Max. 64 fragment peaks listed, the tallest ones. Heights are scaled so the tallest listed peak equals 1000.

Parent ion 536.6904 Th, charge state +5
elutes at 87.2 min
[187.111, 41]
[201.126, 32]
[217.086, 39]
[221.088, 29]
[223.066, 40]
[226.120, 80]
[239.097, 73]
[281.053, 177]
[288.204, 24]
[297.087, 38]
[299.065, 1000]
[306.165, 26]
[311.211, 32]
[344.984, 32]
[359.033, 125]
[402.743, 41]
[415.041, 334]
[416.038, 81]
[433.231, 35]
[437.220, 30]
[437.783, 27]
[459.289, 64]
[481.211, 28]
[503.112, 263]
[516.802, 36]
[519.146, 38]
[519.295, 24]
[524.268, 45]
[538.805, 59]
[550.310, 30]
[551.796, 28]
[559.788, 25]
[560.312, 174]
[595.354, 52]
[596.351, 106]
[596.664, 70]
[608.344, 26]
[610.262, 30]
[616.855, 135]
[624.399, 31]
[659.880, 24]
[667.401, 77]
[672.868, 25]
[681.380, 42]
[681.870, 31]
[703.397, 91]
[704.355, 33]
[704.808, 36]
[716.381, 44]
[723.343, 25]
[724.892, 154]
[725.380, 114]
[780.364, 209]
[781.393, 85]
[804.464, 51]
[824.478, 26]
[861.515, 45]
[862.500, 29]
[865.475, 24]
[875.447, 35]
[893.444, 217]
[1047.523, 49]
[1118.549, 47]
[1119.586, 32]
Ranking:
1. AVEHLDDLPGALSELSDLHAHK[Carbamyl]LR - high
PTMs: carbamylation on K22
Monoisotopic mass: 2678.3776 Da
Error: +14.2 ppm
Backbone bonds with an ion: 15 of 23
Source protein: Hemoglobin subunit alpha (HBA, P01966)
Stretches of unproven order: A1-H4, P9-G10, A20-K22, L23-R24
Peaks accounted for:
893.444  b8
780.364  b7
560.312  y9^2
724.892  y12^2
616.855  y10^2
226.120  int(PGA)
667.401  y5
459.289  y7^2
804.464  y6
1047.523  b10
1118.549  b11
524.268  b10^2
716.381  y12-NH3^2
681.380  y11^2
402.743  y6^2
516.802  y8^2
875.447  b8-H2O
1119.586  y9
437.220  b4
550.310  b5
481.211  int(HLDD)
551.796  y9-NH3^2
608.344  y10-NH3^2
559.788  b11^2
672.868  y11-NH3^2
288.204  y2

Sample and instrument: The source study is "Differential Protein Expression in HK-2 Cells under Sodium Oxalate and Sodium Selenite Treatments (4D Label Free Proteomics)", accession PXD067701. Taxon: Homo sapiens. Sample details: strain: HK-2; material: cells; treatment: sodium oxalate. The proteins underwent trypsin digestion. The fragmentation method was HCD, and the measurements were made on Q Exactive.